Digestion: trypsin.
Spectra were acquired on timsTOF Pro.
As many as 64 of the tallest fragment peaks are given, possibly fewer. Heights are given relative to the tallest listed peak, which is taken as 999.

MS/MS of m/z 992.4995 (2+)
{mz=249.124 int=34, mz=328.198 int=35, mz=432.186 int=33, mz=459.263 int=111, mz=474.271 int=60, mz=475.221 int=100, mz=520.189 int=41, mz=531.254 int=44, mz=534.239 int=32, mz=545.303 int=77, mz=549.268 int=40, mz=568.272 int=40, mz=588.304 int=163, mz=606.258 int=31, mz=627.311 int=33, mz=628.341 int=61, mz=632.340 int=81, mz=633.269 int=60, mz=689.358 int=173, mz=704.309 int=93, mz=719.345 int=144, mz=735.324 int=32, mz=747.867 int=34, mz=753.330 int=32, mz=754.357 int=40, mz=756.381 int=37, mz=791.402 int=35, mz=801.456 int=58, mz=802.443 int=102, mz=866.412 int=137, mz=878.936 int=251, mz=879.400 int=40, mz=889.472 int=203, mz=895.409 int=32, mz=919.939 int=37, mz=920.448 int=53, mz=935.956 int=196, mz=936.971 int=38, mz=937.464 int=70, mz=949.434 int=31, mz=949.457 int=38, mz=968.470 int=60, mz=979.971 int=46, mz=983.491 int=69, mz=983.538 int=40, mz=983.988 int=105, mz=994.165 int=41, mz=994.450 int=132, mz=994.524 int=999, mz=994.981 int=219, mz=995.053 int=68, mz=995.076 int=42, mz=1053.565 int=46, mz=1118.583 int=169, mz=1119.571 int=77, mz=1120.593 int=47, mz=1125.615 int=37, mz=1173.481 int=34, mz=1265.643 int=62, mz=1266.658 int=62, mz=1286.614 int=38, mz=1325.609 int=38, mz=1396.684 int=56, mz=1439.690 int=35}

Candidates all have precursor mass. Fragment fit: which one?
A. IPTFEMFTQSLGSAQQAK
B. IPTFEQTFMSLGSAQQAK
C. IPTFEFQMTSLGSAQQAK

A. Match counts for b and y ions: 15 for A, 11 for B and 11 for C.

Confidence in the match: 99%
Fragment ions: 474.271 y4, 545.303 y5, 632.340 y6, 689.358 y7, 802.443 y8, 889.472 y9, 1118.583 y11, 1265.643 y12, 1396.684 y13, 935.956 y17²⁺, 459.263 b4, 588.304 b5, 719.345 b6, 866.412 b7, 1439.690 b13, 328.198 y3-H2O, 754.357 y14-H2O²⁺, 949.457 b8-H2O, 983.491 parent-H2O²⁺, 983.988 parent-NH3²⁺, 475.221 int PTFE, 606.258 int PTFEM, 753.330 int PTFEMF